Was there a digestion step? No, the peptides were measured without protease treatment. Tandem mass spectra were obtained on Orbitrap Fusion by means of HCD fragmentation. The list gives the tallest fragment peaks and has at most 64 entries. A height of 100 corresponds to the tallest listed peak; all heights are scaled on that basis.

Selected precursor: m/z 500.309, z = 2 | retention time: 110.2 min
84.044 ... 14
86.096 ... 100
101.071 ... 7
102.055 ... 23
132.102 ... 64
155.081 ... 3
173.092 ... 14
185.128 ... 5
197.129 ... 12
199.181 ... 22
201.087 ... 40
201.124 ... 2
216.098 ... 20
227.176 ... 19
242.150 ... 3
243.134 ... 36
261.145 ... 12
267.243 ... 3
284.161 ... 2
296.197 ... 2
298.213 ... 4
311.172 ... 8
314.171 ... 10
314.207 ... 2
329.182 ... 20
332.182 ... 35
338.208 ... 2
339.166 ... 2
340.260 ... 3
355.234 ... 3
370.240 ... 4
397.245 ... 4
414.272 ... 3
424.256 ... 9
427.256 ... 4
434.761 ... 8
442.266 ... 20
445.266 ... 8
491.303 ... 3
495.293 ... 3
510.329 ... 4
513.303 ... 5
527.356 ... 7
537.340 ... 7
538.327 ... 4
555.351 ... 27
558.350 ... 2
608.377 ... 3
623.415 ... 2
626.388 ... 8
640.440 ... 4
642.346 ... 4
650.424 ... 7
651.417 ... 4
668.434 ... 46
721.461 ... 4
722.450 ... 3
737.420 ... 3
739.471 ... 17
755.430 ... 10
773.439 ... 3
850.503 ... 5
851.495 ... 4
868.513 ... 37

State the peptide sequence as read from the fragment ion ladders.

For precursor m/z 500.309 and charge 2+: neutral mass 998.603 Da.

The y series goes from the C-terminus, and its starting value is water plus a proton (19.018):
y1 132.102: +113.084 = L/I
y2 261.145: +129.043 = E
y3 332.182: +71.037 = A
y4 445.266: +113.084 = L/I
y5 558.350: +113.084 = L/I
y7 773.439: +215.089 = a mass that would fit N + T, or Q + S
Gap from the last y ion to MH+: 226.17 = a gap consistent with L/I + L/I

Beginning at a proton (1.007), read the b ions from the N-terminus:
b2 227.176: +226.169 = a gap consistent with L/I + L/I
b3 314.207: +87.031 = S
b4 442.266: +128.059 = Q
b5 555.351: +113.085 = L/I
b6 668.434: +113.083 = L/I
b7 739.471: +71.037 = A
b8 868.513: +129.042 = E
Going from the last b ion to the whole peptide (MH+ minus water): 113.09 = L/I

The steps fix <226.169>SQLLAEL, where a mass stands for residues that they leave open. Read L as L or I.

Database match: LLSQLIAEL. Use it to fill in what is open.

- LL: calculated 226.168, observed 226.169
Whole peptide: calculated 998.601 Da, measured 998.603.

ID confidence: near certain, 99%
Fragment assignments:
132.102	y1
261.145	y2
332.182	y3
445.266	y4
558.350	y5
773.439	y7
227.176	b2
314.207	b3
442.266	b4
555.351	b5
668.434	b6
739.471	b7
868.513	b8
243.134	y2-H2O
314.171	y3-H2O
427.256	y4-H2O
755.430	y7-H2O
296.197	b3-H2O
424.256	b4-H2O
537.340	b5-H2O
538.327	b5-NH3
650.424	b6-H2O
721.461	b7-H2O
722.450	b7-NH3
850.503	b8-H2O
851.495	b8-NH3
199.181	a2
414.272	a4
527.356	a5
640.440	a6
491.303	precursor-H2O++
173.092	internal AE-CO
185.128	internal IA
201.087	internal AE
201.124	internal LS
216.098	internal SQ
242.150	internal QL
298.213	internal LIA
311.172	internal LSQ-H2O
329.182	internal LSQ
355.234	internal QLI
84.044	immonium E-H2O
86.096	immonium L/I
101.071	immonium Q
102.055	immonium E